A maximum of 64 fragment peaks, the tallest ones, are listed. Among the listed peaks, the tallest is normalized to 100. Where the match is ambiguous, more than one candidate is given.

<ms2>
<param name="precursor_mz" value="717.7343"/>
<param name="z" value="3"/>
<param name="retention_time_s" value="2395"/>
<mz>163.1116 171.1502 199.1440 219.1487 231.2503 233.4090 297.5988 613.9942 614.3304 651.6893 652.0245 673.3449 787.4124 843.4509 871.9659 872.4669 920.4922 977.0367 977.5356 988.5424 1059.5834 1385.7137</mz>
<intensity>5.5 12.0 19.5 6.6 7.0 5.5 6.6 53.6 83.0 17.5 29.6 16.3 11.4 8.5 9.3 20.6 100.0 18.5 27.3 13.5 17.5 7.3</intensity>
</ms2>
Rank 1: VVLPGLNIGNQGSLDETLRR
Confidence: strong, 90%
PTMs: none
Molecular formula: C92H159N29O30
Calculated monoisotopic mass: 2150.1808 Da
Intensity explained: 80%
Backbone bonds with an ion: 5 of 19
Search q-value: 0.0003
Source protein: Inner membrane protein YccS (yccS2, A0A0D8FUN3)
Organism: Ferrimicrobium acidiphilum
Identified fragments: a2 at 171.1502; b2 at 199.1440; y17(3+) at 613.9942; y17(3+)+i at 614.3304; y18(3+) at 651.6893; y18(3+)+i at 652.0245; y12(2+) at 673.3449; y15(2+) at 843.4509; y16(2+) at 871.9659; y17(2+) at 920.4922; y18(2+) at 977.0367; y18(2+)+i at 977.5356

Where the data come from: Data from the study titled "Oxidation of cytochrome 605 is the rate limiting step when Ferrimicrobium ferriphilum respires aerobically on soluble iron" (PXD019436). Sample organism: Ferrimicrobium acidiphilum DSM 19497. Conditions of this sample: strain: DSM 19497; material: cells. The peptides result from digestion with trypsin. How were the spectra acquired? On Orbitrap Fusion, using HCD.